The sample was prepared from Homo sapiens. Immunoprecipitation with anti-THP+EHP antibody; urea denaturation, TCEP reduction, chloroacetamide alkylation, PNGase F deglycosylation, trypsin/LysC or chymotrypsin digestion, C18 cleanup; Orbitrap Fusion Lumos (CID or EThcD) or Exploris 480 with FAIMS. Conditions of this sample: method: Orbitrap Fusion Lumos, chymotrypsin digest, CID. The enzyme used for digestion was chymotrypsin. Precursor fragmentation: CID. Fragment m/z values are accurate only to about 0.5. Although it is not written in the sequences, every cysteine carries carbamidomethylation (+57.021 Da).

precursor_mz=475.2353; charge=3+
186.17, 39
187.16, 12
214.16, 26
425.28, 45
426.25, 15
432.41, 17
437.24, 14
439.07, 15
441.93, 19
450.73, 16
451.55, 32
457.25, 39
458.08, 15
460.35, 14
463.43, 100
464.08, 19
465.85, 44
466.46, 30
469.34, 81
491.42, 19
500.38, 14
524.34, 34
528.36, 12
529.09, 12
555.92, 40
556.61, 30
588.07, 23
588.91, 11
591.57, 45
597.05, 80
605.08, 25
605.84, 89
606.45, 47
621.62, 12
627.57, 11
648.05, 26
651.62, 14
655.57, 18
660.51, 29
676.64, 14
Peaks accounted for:
y3 +SRY	425.28
y4 +V	524.34
y8 2+	464.08
y10 2+ +QR	605.84
y11 2+ +V	655.57
b2 +NV	214.16
b8 2+	450.73
b9 2+ +V	500.38
b8-H2O 2+	441.93
b9-H2O 2+	491.42
a2	186.17
parent-H2O 3+	469.34
y3 iso1	426.25
Best hit: NVQREN(deam)GTVSRY (0.95)
Mods: deamidation on N6
Molecular formula: C58H94N20O22
Theoretical neutral mass: 1422.6852 Da
Share of listed intensity explained: 36%
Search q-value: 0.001
Protein: Alpha-1-acid glycoprotein 2 (ORM2, P19652)